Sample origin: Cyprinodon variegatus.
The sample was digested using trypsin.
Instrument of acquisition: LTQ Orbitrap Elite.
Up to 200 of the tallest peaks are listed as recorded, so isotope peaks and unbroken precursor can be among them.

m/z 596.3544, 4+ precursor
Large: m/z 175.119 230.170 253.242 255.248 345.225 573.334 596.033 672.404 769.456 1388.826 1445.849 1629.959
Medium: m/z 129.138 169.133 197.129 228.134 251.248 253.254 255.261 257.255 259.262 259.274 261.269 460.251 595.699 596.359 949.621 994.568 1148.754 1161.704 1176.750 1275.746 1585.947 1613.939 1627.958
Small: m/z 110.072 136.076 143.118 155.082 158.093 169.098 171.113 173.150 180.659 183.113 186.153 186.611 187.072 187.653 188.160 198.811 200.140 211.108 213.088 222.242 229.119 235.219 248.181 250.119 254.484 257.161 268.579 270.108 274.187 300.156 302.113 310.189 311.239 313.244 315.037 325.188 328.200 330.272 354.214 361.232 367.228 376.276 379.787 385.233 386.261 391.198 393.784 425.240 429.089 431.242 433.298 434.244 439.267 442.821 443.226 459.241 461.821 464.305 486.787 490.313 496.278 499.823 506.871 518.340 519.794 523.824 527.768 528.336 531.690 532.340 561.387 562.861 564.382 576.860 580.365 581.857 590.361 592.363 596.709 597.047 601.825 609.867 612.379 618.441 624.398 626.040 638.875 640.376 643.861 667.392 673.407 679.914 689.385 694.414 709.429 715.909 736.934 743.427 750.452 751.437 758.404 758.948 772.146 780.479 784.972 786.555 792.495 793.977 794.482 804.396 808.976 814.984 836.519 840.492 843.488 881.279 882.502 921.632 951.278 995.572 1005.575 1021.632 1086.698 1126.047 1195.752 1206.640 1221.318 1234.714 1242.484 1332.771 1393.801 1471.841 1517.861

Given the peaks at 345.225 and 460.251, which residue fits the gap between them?
Gap: 115.026 | Match: aspartate (D) | Residue mass: 115.027

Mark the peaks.
175.119,y1 +R
274.187,y2 +V
345.225,y3 +A
460.251,y4 +D
573.334,y5 +I
672.404,y6 +V
769.456,y7 +P
385.233,y7++
840.492,y8 +A
994.568,y10 +GP
1206.640,y12 +PD
228.134,b2 +LN
391.198,b3 +Y
1176.750,b6 +AK[TMT6plex]K[TMT6plex]
1388.826,b8 +PD
1445.849,b9 +G
1613.939,b11 +PA
158.093,y1-NH3
257.161,y2-NH3
328.200,y3-NH3
443.226,y4-NH3
211.108,b2-NH3
580.365,b6-NH3++
200.140,a2
1148.754,a6
1585.947,a11
270.108,int. PDG
300.156,int. IDA
425.240,int. PVID
496.278,int. PVIDA
592.363,int. YAK[TMT6plex]
786.555,int. AK[TMT6plex]K[TMT6plex]
949.621,int. YAK[TMT6plex]K[TMT6plex]
136.076,immonium Y
230.170,intact tag
129.138,tag reporter
673.407,y6 isotope
995.572,y10 isotope

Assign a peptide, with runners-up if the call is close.
- LNYAK[TMT6plex]K[TMT6plex]PDGPAPVIDAVR (almost certain, 99%)